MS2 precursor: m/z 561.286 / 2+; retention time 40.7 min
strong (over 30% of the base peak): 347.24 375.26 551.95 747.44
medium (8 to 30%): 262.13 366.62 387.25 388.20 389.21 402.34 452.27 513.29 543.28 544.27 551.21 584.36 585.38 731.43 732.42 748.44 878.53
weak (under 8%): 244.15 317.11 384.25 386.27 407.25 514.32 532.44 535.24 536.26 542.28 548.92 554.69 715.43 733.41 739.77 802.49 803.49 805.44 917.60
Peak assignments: 407.25 is y3 | 747.44 is y6 | 917.60 is y8 | 262.13 is b3 | 375.26 is b4 | 715.43 is b7 | 878.53 is b8 | 347.24 is a4 | 551.95 is parent-H2O++ | 748.44 is y6 13C
Match: FGGLPQDYPK (almost certain, 99%)
Modifications: none | Molecular formula: C53H76N12O15 | Explained intensity: 54% | Backbone bonds with an ion: 5 of 9 | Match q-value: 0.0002 | Source protein: Pilus assembly protein PilM (BAE27_14540, A0A1E7YUP9) | Protein positions: 242-251 | Taxon: Acidithiobacillus caldus | Precursor neutral mass: 1120.557 Da | Stretches of unproven order: F1-G2, P5-D7, P9-K10

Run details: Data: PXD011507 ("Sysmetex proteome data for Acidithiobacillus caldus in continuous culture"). Biological source: Acidithiobacillus caldus. Reference proteome of the acidophilic sulfur-oxidising bacterium Acidithiobacillus caldus grown axenically in continuous culture, part of a biomining project studying planktonic and biofilm cells of single and mixed acidophile cultures on chalcopyrite. Conditions of this sample: strain: DSM 8584; genome: GCF_000175575.2; setting: axenic continuous culture, 38 °C; medium: Mackintosh basal salt medium with 5 mM potassium tetrathionate, pH 2.0. Protease for the digest: trypsin. Which instrument and fragmentation? LTQ Orbitrap Elite and CID. Fragment masses are of low resolution, good to about 0.5 m/z.